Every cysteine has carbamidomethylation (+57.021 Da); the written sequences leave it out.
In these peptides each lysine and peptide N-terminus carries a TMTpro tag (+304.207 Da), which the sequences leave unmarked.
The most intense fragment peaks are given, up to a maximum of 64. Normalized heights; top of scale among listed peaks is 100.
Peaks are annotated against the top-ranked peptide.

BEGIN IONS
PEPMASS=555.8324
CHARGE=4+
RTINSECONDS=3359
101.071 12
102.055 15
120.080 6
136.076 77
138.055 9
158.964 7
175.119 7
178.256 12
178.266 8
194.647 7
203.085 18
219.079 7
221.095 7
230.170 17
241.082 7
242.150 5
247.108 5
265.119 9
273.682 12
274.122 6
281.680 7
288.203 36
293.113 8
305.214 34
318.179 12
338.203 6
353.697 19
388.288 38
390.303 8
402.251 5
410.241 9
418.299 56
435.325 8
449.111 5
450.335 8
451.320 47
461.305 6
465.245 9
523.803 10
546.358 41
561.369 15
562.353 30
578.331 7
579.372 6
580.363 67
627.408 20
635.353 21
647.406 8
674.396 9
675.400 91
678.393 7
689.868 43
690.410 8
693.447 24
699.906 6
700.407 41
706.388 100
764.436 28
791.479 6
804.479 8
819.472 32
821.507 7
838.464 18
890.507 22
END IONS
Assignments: 451.320: y1 +K, 580.363: y2 +E, 693.447: y3 +L, 821.507: y4 +Q, 627.408: y5^2 +K, 418.299: b1 +I, 546.358: b2 +Q, 675.400: b3 +E, 838.464: b4 +Y, 700.407: b6^2 +EK, 764.436: b7^2 +Q, 562.353: y2-H2O, 281.680: y2-H2O^2, 804.479: y4-NH3, 402.251: y4-H2O^2, 390.303: a1, 647.406: a3, 242.150: QL internal, 265.119: EY-CO internal, 293.113: EY internal, 561.369: KQ internal, 690.410: EKQ internal, 101.071: Imm-Q, 102.055: Imm-E, 136.076: Imm-Y, 305.214: whole tag
Potential peptides: {"IQEYEKQLEK": "confident"}
Monoisotopic mass: 2219.2983 Da; Share of listed intensity explained: 55%; Cleavages seen: 9 of 9; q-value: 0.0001; Taxon: Mus musculus; Observed mass: 2219.300 Da; Residues whose order the peaks leave open: none

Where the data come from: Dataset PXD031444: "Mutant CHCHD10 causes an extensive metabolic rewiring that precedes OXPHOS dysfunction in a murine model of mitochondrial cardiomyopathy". Source species: Mus musculus. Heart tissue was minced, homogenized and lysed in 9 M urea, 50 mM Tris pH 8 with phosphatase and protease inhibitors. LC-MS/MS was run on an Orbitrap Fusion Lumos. Sample details: material: heart. Proteins were cut into peptides with trypsin. Instrument: Orbitrap Fusion Lumos; fragmentation: HCD.